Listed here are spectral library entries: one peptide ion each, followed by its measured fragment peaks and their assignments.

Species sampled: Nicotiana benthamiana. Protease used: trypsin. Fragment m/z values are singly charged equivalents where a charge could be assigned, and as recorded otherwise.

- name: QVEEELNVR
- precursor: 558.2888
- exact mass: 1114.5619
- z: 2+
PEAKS
(101.0708 : 5) "a1"
(102.0547 : 14) "immonium E"
(120.0805 : 4)
(128.1068 : 4)
(129.1021 : 8)
(130.0498 : 2)
(136.0756 : 2)
(143.1177 : 4)
(147.1126 : 5)
(155.1180 : 2)
(170.0922 : 3)
(171.1128 : 4)
(173.0919 : 2)
(175.1186 : 14) "y1"
(182.1286 : 15)
(183.1125 : 31)
(197.1284 : 3)
(198.0872 : 3)
(200.1391 : 24) "a2"
(201.0874 : 3)
(201.1237 : 4) "internal VE-28"
(210.1234 : 8) "b2-18"
(211.1073 : 9) "b2-17"
(213.0868 : 2)
(215.1390 : 3)
(219.1160 : 3)
(228.1339 : 7) "b2"
(229.1185 : 2) "internal VE"
(231.0976 : 2) "internal EE-28"
(241.0816 : 6) "internal EE-18"
(257.1244 : 2)
(259.0919 : 10) "internal EE"
(274.1868 : 7) "y2"
(288.2032 : 3)
(297.9628 : 2)
(299.1710 : 2)
(339.1661 : 3) "b3-18"
(340.1495 : 6) "b3-17"
(342.2029 : 2)
(370.1234 : 4)
(388.2300 : 14) "y3"
(415.7239 : 2)
(468.2077 : 2) "b4-18"
(474.2664 : 3)
(501.3132 : 18) "y4"
(587.3521 : 3)
(630.3553 : 24) "y5"
(716.3911 : 3)
(741.3881 : 4) "y6-18"
(759.3976 : 29) "y6"
(830.4608 : 10)
(845.4332 : 2)
(852.4204 : 4)
(869.4756 : 3)
(870.4268 : 14) "y7-18"
(872.4337 : 3)
(888.4406 : 70) "y7"
(916.4794 : 3)
(944.3867 : 2)
(987.5084 : 7) "y8"
(1055.6215 : 6)
(1079.5461 : 3)
(1097.5564 : 100)
(1114.5819 : 15)
Chance of being right: 0.99

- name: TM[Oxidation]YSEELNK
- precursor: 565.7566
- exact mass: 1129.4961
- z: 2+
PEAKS
(102.0548 : 43) "immonium E"
(110.0713 : 13)
(129.1021 : 89) "y1-18"
(130.0861 : 29) "y1-17"
(136.0755 : 25) "immonium Y"
(141.0656 : 16)
(147.1127 : 74) "y1"
(150.0549 : 13)
(151.0628 : 12)
(157.0968 : 18)
(157.1335 : 16)
(159.0764 : 39)
(173.1284 : 22)
(175.1186 : 20)
(185.0555 : 39)
(185.0919 : 27) "b2-64"
(187.0711 : 36)
(198.0874 : 15)
(200.1397 : 13)
(201.1231 : 19)
(203.0661 : 43)
(213.0871 : 12)
(214.0531 : 36)
(217.0817 : 9)
(218.1498 : 16)
(230.1501 : 11)
(231.0610 : 78)
(244.1289 : 35) "y2-17"
(246.1810 : 17)
(249.0901 : 37) "b2"
(258.1451 : 12)
(261.1555 : 16) "y2"
(276.1546 : 14)
(304.1626 : 10)
(317.1462 : 13)
(326.1705 : 16)
(342.0939 : 10)
(359.2650 : 10)
(360.1039 : 17)
(503.2826 : 9) "y4"
(571.3445 : 95)
(575.3019 : 9)
(630.3115 : 18)
(646.3408 : 21)
(685.3889 : 26)
(686.4068 : 79)
(702.3293 : 12) "y6-17"
(719.3557 : 31) "y6"
(747.3864 : 21)
(772.4195 : 100)
(774.4115 : 16)
(793.3843 : 10)
(814.5043 : 13)
(818.4239 : 14)
(824.4781 : 10)
(828.4245 : 15)
(882.4191 : 99) "y7"
(888.4761 : 20)
(901.4628 : 34)
(915.5500 : 13)
(930.4631 : 18)
(947.4681 : 13)
(1066.5046 : 22)
(1112.6270 : 24)
Chance of being right: 0.99